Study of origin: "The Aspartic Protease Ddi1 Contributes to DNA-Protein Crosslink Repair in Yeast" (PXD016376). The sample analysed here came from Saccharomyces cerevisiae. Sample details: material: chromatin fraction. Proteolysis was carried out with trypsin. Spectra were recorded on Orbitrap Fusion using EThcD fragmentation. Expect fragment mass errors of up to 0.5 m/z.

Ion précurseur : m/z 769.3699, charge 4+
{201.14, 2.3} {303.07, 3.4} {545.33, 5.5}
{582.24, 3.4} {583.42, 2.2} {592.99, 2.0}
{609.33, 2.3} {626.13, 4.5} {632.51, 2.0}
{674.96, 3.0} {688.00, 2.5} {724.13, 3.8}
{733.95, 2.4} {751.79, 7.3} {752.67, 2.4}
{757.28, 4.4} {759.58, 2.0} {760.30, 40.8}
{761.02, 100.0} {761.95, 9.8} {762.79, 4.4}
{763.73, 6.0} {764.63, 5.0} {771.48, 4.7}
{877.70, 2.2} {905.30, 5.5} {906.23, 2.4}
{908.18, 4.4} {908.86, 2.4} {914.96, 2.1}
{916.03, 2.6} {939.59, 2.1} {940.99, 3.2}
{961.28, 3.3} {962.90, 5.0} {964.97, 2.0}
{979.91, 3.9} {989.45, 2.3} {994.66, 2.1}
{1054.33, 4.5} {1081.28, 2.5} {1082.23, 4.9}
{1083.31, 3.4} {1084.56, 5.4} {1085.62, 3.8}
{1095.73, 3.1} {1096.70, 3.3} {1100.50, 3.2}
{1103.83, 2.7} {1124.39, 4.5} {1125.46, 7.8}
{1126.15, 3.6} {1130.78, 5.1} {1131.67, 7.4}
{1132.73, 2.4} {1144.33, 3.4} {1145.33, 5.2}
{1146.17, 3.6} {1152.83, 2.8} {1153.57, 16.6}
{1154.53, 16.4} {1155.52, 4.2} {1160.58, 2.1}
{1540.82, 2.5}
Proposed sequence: REELDPEVYLEPASYLQLSDEHANEK, 0.95
Modifications: none
Formula: C134H204N34O49
Cleavages seen: 2 of 25
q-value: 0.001
Residues whose order the peaks leave open: R1-L4, D5-E21, H22-K26
Labelled peaks:
582.24: z5
545.33: c4
1153.57: y10-NH3